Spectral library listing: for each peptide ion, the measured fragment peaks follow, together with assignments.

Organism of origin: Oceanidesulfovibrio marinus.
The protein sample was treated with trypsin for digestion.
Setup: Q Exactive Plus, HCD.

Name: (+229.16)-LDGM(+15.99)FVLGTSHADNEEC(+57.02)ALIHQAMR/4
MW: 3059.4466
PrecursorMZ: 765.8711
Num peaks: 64
102.055 87 imm. E
110.071 513 imm. H
120.081 746 imm. F
133.043 235 imm. C(cam)
175.119 280 y1
219.149 70
230.170 140 cleaved tag
235.075 90
306.159 82 y2
321.660 506 y5++
331.672 159
343.254 145 b1
376.275 184
377.196 203 y3
384.126 62
391.209 66
405.206 105
434.744 69 y7++
440.743 118
447.312 89
454.740 187
456.338 341
458.280 152 b2
473.800 80
474.300 108
505.254 416 y4
515.302 98 b3
550.277 87 y9++
559.329 62
598.339 69 b4-CH4SO
598.938 89 y15+++
642.313 999 y5
662.339 447 b4
733.930 324
745.416 155
745.616 121
745.867 85
749.868 253 precursor-CH4SO++++
750.120 373 precursor-CH4SO++++ isotope
750.370 352 precursor-CH4SO++++ 2nd isotope
755.398 493 y6
761.865 101
809.406 471 b5
817.937 75
829.373 134 y14++
844.477 120 b6-CH4SO
868.481 190 y7
897.904 120 y15++
908.477 250 b6
916.937 104 b15++
939.518 135 y8
941.920 78
949.454 62
949.961 81
981.458 151 b16++
1015.971 64
1020.454 198 y18++
1061.471 67 b17++
1064.995 85
1075.473 74
1076.996 143 y19++
1096.992 142 b18++
1099.551 108 y9
1153.535 67 b19++
Estimated probability: 99%